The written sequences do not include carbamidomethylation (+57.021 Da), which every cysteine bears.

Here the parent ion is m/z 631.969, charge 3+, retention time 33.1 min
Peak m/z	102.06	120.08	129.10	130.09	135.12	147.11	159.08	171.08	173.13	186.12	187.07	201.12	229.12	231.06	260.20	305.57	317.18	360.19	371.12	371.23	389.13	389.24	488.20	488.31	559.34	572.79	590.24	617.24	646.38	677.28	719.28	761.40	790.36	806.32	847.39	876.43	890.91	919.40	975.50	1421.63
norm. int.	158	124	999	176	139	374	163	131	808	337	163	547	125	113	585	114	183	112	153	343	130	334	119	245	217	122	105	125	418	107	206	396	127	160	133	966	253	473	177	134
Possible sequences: {"ISSGKSDDEVDDSAVELK": 0.99}
Modifications: none | Matched intensity: 82% | Cleavages seen: 13 of 17 | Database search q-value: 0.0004 | Protein match: Collagen alpha-3(VI) chain (Col6a3, E9PWQ3) | Position in protein: 1340-1357 | Species: Mus musculus | Residues the ladder does not order: S3-K5, S6-D8
Peak labels: 102.06 is Imm-E | 129.10 is y1-H2O | 130.09 is y1-NH3 | 147.11 is y1 | 159.08 is internal-SA | 173.13 is a2 | 186.12 is internal-GK | 201.12 is b2 | 229.12 is internal-EV | 231.06 is internal-DD | 260.20 is y2 | 360.19 is internal-SSGK | 371.23 is y3-H2O | 389.13 is internal-DDSA | 389.24 is y3 | 488.31 is y4 | 559.34 is y5 | 646.38 is y6 | 761.40 is y7 | 790.36 is b8 | 847.39 is y16²⁺ | 876.43 is y8 | 890.91 is y17²⁺ | 919.40 is b9 | 975.50 is y9 | 1421.63 is y13

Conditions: The sample originates from Mus musculus. Recorded for this sample: treatment: pulsed SILAC heavy lysine diet. The digesting enzyme was trypsin. Precursor fragmentation: HCD.